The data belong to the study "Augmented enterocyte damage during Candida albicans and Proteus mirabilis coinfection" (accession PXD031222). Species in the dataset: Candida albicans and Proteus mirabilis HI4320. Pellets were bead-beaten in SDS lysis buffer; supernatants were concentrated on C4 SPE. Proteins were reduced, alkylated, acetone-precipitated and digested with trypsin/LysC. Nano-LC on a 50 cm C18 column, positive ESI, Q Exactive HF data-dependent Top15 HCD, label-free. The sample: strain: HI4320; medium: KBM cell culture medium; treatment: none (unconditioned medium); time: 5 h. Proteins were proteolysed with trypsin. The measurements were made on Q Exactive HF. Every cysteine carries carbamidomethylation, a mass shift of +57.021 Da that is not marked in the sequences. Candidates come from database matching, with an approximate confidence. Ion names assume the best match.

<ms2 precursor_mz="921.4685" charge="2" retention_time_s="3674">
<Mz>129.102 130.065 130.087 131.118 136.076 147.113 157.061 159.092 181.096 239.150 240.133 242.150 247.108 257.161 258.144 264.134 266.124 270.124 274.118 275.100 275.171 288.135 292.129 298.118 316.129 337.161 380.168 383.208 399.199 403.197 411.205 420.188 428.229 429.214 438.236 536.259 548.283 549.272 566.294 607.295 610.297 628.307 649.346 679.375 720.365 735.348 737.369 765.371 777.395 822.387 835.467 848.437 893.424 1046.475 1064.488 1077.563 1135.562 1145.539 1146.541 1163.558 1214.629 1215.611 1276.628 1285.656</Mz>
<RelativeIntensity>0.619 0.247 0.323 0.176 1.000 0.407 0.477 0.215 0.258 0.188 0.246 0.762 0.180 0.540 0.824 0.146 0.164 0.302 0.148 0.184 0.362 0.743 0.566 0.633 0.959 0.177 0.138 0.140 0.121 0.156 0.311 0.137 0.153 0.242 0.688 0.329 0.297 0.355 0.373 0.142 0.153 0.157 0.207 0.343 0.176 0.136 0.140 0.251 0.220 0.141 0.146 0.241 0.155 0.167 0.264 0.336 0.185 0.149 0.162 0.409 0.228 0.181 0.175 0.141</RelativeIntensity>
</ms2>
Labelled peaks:
y1 147.113
y2 275.171
y3 438.236
y4 566.294
y5 679.375
y7 835.467
y10 1077.563
y11 1214.629
y12 1285.656
b2 316.129
b3 429.214
b5 628.307
b6 765.371
b7 822.387
b8 893.424
b10 1064.488
b11 1163.558
b12 1276.628
y1-H2O 129.102
y1-NH3 130.087
y2-H2O 257.161
y2-NH3 258.144
y4-H2O 548.283
y4-NH3 549.272
y15-NH3^2+ 848.437
b2-H2O 298.118
b3-H2O 411.205
b5-H2O 610.297
b10-H2O 1046.475
b11-H2O 1145.539
b11-NH3 1146.541
a2 288.135
a6 737.369
a11 1135.562
int LQ 242.150
int QY-CO 264.134
int AHG 266.124
int QY 292.129
int QAH 337.161
int HGAN 380.168
int QYQ 420.188
int WLQ 428.229
immonium Y 136.076
immonium W 159.092
Best hit: EWLQAHGANGVIQYQK
How sure: 0.99
Formula: C83H124N24O24
Share of listed intensity explained: 78%
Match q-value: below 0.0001
Source protein: Lipoprotein (PMIP18, B1VJ51)
Protein positions: 99-114
Organism: Proteus mirabilis
Stretches of unproven order: E1-W2